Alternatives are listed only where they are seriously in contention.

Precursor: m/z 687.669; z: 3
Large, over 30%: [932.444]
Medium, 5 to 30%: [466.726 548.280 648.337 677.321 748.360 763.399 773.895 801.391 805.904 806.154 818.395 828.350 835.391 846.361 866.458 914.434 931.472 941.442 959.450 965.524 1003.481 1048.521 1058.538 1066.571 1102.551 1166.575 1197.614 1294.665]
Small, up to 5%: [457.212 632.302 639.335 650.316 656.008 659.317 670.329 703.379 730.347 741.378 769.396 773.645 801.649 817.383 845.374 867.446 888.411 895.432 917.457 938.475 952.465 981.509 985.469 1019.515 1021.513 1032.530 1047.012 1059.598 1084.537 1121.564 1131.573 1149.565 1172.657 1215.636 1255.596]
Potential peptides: {"ASFGEAGPEIVAPSAEGTAGSR": "fairly confident"}
Modified residues: none | Molecular formula: C87H137N25O33 | Bond coverage: 8 of 21 | Organism: Mus musculus | Specificity: one end was not made by the enzyme | Order not shown by the fragments: A1-E9, G17-R22
Assignments:
548.280 y6
677.321 y7
748.360 y8
835.391 y9
932.444 y10
466.726 y10++
1003.481 y11
1102.551 y12
1215.636 y13
846.361 b9
959.450 b10
659.317 y7-H2O
730.347 y8-H2O
817.383 y9-H2O
914.434 y10-H2O
985.469 y11-H2O
1084.537 y12-H2O
1197.614 y13-H2O
828.350 b9-H2O
941.442 b10-H2O

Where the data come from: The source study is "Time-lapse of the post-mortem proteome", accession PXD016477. Species sampled: Mus musculus. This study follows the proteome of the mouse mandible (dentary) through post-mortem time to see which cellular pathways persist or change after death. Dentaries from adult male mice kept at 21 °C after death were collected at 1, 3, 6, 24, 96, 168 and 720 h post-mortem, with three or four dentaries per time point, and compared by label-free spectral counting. Conditions of this sample: strain: CBB6F1; material: mandible (dentary); genotype: wild type; treatment: post-mortem at 21 °C; time: 24 h post-mortem. The sample was digested using trypsin. MS used: Q Exactive.